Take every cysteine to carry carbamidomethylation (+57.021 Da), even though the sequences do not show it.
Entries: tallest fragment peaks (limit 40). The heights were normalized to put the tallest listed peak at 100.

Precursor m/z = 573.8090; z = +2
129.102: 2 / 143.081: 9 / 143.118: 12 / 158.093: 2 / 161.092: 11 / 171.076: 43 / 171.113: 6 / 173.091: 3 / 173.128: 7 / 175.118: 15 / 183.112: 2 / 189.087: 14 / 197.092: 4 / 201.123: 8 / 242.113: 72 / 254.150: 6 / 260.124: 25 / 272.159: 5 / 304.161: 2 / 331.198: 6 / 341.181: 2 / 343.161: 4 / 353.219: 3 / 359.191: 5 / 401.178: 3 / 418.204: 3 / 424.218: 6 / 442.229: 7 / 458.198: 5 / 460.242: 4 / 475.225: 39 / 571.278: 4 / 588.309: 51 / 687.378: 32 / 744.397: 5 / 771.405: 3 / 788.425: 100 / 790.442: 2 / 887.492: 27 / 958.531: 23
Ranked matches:
- STAVTVLGNER 99%
Mods: none
Elemental formula: C47H83N15O18
Calculated monoisotopic mass: 1145.6041 Da
Share of listed intensity explained: 94%
Bonds covered: 9 of 10
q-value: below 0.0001
Protein match: RNA-binding protein, containing KH domain (Rmet_2190, Q1LLA7)
Residues: 136-146
Taxon: Cupriavidus metallidurans
Precursor neutral mass: 1145.603 Da
Order not fixed by the main ion series: S1-T2
Annotated peaks: 143.118 internal AV-CO; 158.093 y1-NH3; 161.092 a2; 171.076 b2-H2O; 171.113 internal AV; 173.091 internal TA; 173.128 internal VT-CO; 175.118 y1; 183.112 internal VT-H2O; 189.087 b2; 201.123 internal VT; 242.113 b3-H2O; 254.150 internal TAV-H2O; 260.124 b3; 272.159 internal TAV; 304.161 y2; 331.198 a4; 341.181 b4-H2O; 359.191 b4; 401.178 y3-NH3; 418.204 y3; 442.229 b5-H2O; 458.198 y4-NH3; 460.242 b5; 475.225 y4; 571.278 y5-NH3; 588.309 y5; 687.378 y6; 771.405 y7-NH3; 788.425 y7; 887.492 y8; 958.531 y9

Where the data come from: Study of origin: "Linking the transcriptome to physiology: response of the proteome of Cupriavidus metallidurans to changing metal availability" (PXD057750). The sample analysed here came from Cupriavidus metallidurans CH34. Recorded for this sample: medium: Tris-buffered mineral salt medium with sodium gluconate. Enzyme: trypsin. The measurements used Orbitrap Exploris 480 as the mass spectrometer and HCD for fragmentation.